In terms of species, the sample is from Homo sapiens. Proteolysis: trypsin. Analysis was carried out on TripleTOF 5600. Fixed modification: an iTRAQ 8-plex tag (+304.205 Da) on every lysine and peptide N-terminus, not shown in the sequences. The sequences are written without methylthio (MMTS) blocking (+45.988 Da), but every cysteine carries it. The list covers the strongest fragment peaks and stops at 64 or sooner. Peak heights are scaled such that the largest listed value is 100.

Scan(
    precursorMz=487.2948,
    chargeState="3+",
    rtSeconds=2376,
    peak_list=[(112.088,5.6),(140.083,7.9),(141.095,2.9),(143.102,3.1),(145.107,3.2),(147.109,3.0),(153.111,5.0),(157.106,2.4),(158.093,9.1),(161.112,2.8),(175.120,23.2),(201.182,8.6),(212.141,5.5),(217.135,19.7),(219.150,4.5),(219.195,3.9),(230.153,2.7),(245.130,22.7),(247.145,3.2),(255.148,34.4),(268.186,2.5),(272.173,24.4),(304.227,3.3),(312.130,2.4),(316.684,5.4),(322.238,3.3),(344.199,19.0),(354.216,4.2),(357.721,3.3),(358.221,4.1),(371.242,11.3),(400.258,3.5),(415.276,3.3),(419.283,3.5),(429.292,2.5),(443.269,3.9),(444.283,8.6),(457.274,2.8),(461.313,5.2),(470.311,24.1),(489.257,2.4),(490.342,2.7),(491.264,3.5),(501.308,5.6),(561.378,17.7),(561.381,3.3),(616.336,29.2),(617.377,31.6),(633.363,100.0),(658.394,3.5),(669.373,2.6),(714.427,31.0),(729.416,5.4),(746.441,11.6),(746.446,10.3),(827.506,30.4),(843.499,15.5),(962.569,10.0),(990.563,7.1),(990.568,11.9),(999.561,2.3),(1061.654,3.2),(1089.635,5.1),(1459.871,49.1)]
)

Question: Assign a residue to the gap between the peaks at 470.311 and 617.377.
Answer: The separation is 147.066, consistent with phenylalanine (F) at residue mass 147.068.

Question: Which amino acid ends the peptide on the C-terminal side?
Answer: R, arginine.

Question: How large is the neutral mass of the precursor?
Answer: The neutral mass is 1458.863 Da, from (m/z − 1.00728) × 3.

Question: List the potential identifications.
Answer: RGDLPFVVPR
Confidence in the match: secure, 99%

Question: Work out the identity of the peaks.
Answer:
- y1, 175.12
- y2, 272.17
- y3, 371.24
- y4, 470.31
- y5, 617.38
- y6, 714.43
- y6 2+, 357.72
- y7, 827.51
- y9, 999.56
- b1, 461.31
- b3, 633.36
- b4, 746.45
- b5, 843.50
- b6, 990.57
- b7, 1089.64
- y1-NH3, 158.09
- y2-NH3, 255.15
- y3-NH3, 354.22
- b2-NH3, 501.31
- b3-NH3, 616.34
- b4-NH3, 729.42
- a2, 490.34
- a6, 962.57
- precursor, 1459.87
- internal-PF-CO, 217.14
- internal-FV-CO, 219.15
- internal-PF, 245.13
- internal-FV, 247.15
- internal-PFV, 344.20
- internal-PFVV, 443.27
- imm. R-NH3, 112.09

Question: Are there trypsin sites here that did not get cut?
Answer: missed=1; after R1.

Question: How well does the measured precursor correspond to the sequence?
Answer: By calculation the m/z is 487.2944, which means an error of +0.8 ppm.